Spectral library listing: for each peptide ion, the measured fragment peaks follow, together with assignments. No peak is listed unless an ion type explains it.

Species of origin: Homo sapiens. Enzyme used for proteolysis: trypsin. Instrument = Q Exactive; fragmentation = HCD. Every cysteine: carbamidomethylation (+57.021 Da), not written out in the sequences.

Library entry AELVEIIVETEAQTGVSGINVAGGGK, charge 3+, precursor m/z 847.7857
129.10 10 y_1-18
147.11 5 y_1
173.09 16 a_2
185.17 13 LV-28 internal
201.09 57 b_2
213.09 8 ET-18 internal
213.16 12 LV internal
215.14 8 EL-28 internal
227.18 5 II internal
229.12 13 VE internal
231.10 10 ET internal
243.13 11 EL internal
261.16 10 y_3
302.13 6 TEA internal
314.17 62 b_3
318.18 36 y_4
342.20 23 ELV internal
356.22 7 EII internal
385.25 11 a_4
389.21 44 y_5
413.24 22 b_4
430.19 6 TEAQ internal
431.18 5 ETEA internal
455.29 16 LVEI internal
488.28 14 y_6
514.29 7 a_5
524.27 5 b_5-18
542.28 35 b_5
602.33 34 y_7
613.83 6 y_14-18^2
627.37 9 a_6
637.35 5 b_6-18
655.37 37 b_6
715.41 12 y_8
755.41 5 y_9-17
768.45 24 b_7
772.43 50 y_9
841.45 5 y_10-18
842.45 5 y_10-18 M+1
859.46 100 y_10
958.54 14 y_11
996.56 7 b_9
1015.55 50 y_12
1116.60 34 y_13
1226.64 5 b_11
1244.65 8 y_14
1315.69 9 y_15
Estimated probability: 99%

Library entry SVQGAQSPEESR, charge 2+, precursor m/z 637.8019
158.09 4 y_1-17
159.11 68 a_2
175.12 9 y_1
186.09 12 QG internal
187.11 23 b_2
200.10 5 AQ internal
228.13 3 VQ internal
257.12 18 QGA internal
262.15 25 y_2
297.16 5 b_3-18
313.15 7 QSP internal
315.17 10 b_3
344.16 3 GAQS internal
354.18 3 b_4-18
372.19 8 b_4
385.19 4 QGAQ internal
391.20 10 y_3
407.69 2 y_7-18^2
415.23 3 a_5
425.21 5 b_5-18
443.23 4 b_5
520.24 4 y_4
535.75 54 y_10-18^2
544.75 4 y_10^2
599.28 4 y_5-18
600.26 5 y_5-17
617.29 70 y_5
686.31 2 y_6-18
704.32 65 y_6
814.37 8 y_7-18
815.35 16 y_7-17
832.38 46 y_7
903.42 25 y_8
942.43 4 y_9-18
943.41 5 y_9-17
960.44 100 y_9
1070.48 3 y_10-18
1071.47 19 y_10-17
1088.50 27 y_10
Estimated probability: 99%

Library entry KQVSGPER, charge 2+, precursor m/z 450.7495
158.09 2 y_1-17
175.12 16 y_1
200.14 3 QV-28 internal
227.10 3 PE internal
228.13 2 QV internal
239.15 14 b_2-18
240.13 18 b_2-17
257.16 8 b_2
273.14 2 y_5^2
328.24 1 a_3
338.22 5 b_3-18
339.20 3 b_3-17
341.18 2 VSGP internal
356.23 6 b_3
371.16 2 SGPE internal
377.70 8 y_7-18^2
384.19 6 y_3-17
401.22 5 y_3
441.21 6 y_4-17
441.74 2 prec-18^2
442.24 14 prec-17^2
443.26 1 b_4
458.24 15 y_4
500.28 2 b_5
527.26 1 y_5-18
528.24 5 y_5-17
545.27 59 y_5
627.31 3 y_6-17
644.34 100 y_6
726.38 2 b_7
754.39 7 y_7-18
755.37 19 y_7-17
772.40 66 y_7
Estimated probability: 99%